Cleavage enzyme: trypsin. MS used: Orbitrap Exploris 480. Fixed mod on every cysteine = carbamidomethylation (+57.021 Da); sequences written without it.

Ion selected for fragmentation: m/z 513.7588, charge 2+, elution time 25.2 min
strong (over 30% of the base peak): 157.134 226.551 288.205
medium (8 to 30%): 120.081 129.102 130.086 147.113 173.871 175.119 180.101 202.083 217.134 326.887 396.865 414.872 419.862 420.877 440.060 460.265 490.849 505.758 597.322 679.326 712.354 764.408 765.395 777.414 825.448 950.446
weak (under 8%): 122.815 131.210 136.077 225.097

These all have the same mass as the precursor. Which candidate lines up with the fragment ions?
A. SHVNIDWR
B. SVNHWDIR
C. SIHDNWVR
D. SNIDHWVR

D
Matches among the b and y ions: 2 for A, 2 for B, 2 for C and 6 for D.

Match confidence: high
Peak identities:
175.119,y1
460.265,y3
597.322,y4
712.354,y5
825.448,y6
202.083,b2